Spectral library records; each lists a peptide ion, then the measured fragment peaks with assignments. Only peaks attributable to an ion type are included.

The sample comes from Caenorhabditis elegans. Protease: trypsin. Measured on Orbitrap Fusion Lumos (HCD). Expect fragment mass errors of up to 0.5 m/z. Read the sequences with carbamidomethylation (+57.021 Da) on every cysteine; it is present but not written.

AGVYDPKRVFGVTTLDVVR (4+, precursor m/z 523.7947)
* 228.2|12 (b3)
* 257.2|5 (y2-NH3)
* 274.2|21 (y2)
* 301.2|7 (y5 2+)
* 373.2|33 (y3)
* 374.2|8 (y3 isotope)
* 378.7|9 (b10 3+)
* 488.3|100 (y4)
* 489.3|30 (y4 isotope)
* 506.2|20 (b5)
* 601.4|33 (y5)
* 602.4|9 (y5 isotope)
* 645.4|8 (b12 2+)
* 672.5|21 (y12-H2O 2+)
* 674.7|18 (y18 3+)
* 696.1|11 (b13 2+)
* 860.9|14 (b16 2+)
* 986.6|9 (b9)
Certainty: high

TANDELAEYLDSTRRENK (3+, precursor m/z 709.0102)
* 287.1|2 (b3)
* 385.2|2 (b4-NH3)
* 402.1|4 (b4)
* 445.8|4 (y7 2+)
* 559.8|2 (y9 2+)
* 626.2|2 (b6-H2O)
* 641.6|16 (y10 2+)
* 706.0|13 (y11 2+)
* 741.5|45 (y12 2+)
* 798.1|53 (y13 2+)
* 853.5|9 (y14-H2O 2+)
* 862.6|34 (y14 2+)
* 890.5|6 (y7)
* 920.1|34 (y15 2+)
* 977.1|100 (y16 2+)
* 1012.7|15 (y17 2+)
Certainty: high

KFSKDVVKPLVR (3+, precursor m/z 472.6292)
* 242.6|40 (y4 2+)
* 484.3|100 (y4)
* 485.3|37 (y4 isotope)
* 527.4|18 (y9 2+)
* 571.1|48 (y10 2+)
* 612.4|31 (y5)
* 644.5|54 (y11 2+)
* 711.5|20 (y6)
* 804.6|15 (b7)
* 810.4|10 (y7)
* 925.6|13 (y8)
Certainty: high

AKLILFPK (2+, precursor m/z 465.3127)
* 200.3|11 (b2)
* 226.1|15 (y2-H2O)
* 227.2|22 (y2-NH3)
* 244.2|100 (y2)
* 270.2|10 (b5 2+)
* 295.4|12 (b3-H2O)
* 313.3|17 (b3)
* 374.2|7 (y3-NH3)
* 391.3|25 (y3)
* 392.2|4 (y3 isotope)
* 398.4|3 (a4)
* 426.3|8 (b4)
* 429.9|20 (y7 2+)
* 487.4|7 (y4-NH3)
* 504.4|18 (y4)
* 539.4|4 (b5)
* 617.6|30 (y5)
* 686.5|3 (b6)
* 730.6|89 (y6)
* 731.5|10 (y6 isotope)
* 858.6|3 (y7)
Certainty: high

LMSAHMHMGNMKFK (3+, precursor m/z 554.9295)
* 217.2|42 (a2)
* 245.1|7 (b2)
* 294.3|13 (y2)
* 422.2|3 (y3)
* 562.2|7 (y9 2+)
* 631.0|26 (y10 2+)
* 666.7|9 (y11 2+)
* 671.3|3 (b6)
* 685.5|4 (b12 2+)
* 710.1|100 (y12 2+)
* 724.3|10 (y6)
* 766.5|12 (y13-H2O 2+)
* 775.6|54 (y13 2+)
* 855.4|10 (y7)
* 992.5|19 (y8)
* 993.6|5 (y8 isotope)
* 1123.5|11 (y9)
Certainty: high

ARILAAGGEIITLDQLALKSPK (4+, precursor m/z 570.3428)
* 210.0|27 (b2-H2O)
* 227.2|5 (y2-NH3)
* 244.3|12 (y2)
* 331.2|14 (y3)
* 420.3|7 (b9 2+)
* 454.2|7 (b4)
* 459.3|8 (y4)
* 500.6|14 (y9 2+)
* 525.4|15 (b5)
* 526.4|5 (b5 isotope)
* 557.0|25 (y10 2+)
* 596.5|15 (b6)
* 597.3|5 (b6 isotope)
* 607.5|94 (y11 2+)
* 643.3|14 (y6)
* 653.3|14 (b7)
* 664.1|100 (y12 2+)
* 710.5|17 (b8)
* 720.6|30 (y13 2+)
* 785.2|7 (y14 2+)
* 809.8|17 (b16-H2O 2+ or b16-NH3 2+)
* 839.5|62 (b9)
* 840.6|14 (b9 isotope)
* 842.2|13 (y16 2+)
* 884.6|6 (y8)
* 952.5|14 (b10)
* 953.5|7 (b10 isotope)
* 999.5|10 (y9)
* 1112.6|7 (y10)
* 1213.6|7 (y11)
Certainty: high